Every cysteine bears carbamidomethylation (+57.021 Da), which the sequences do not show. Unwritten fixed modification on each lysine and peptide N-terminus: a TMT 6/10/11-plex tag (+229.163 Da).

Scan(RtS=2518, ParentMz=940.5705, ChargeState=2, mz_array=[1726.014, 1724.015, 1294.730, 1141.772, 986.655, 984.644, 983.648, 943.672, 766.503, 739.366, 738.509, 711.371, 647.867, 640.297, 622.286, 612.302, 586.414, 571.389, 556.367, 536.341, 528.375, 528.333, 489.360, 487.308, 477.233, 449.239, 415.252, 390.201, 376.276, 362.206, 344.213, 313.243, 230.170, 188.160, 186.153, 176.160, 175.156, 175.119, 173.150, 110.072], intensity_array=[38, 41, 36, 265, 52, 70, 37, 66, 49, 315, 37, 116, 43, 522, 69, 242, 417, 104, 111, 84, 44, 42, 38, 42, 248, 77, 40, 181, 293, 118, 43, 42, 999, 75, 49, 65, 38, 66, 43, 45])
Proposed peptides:
  CSYVPTKPIK	99%
Modified residues: only the fixed ones | Molecular formula: C78[13C]12H149N16[15N]3O21S | Theoretical neutral mass: 1879.1210 Da | Precursor mass error: +2.9 ppm | Explained intensity: 81% | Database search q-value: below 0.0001 | Protein's organism: Mus musculus | Observed mass: 1879.126 Da | Residues whose order the peaks leave open: P5-T6
Explained peaks: 230.17: intact tag, 362.21: a1, 376.28: y1, 390.20: b1, 449.24: a2, 477.23: b2, 489.36: y2, 556.37: internal PTK, 571.39: y6^2+, 586.41: y3, 612.30: a3, 622.29: b3-18, 640.30: b3, 647.87: b7^2+, 711.37: a4, 739.37: b4, 766.50: internal PTKPI, 943.67: y4, 1141.77: y6, 1294.73: b7

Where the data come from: The sample comes from Mus musculus. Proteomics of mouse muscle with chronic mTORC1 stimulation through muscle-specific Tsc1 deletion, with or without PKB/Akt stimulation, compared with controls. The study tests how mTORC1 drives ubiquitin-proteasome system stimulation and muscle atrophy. Sample details: material: skeletal muscle. The digesting enzyme was trypsin. Note that the instrument was Q Exactive HF.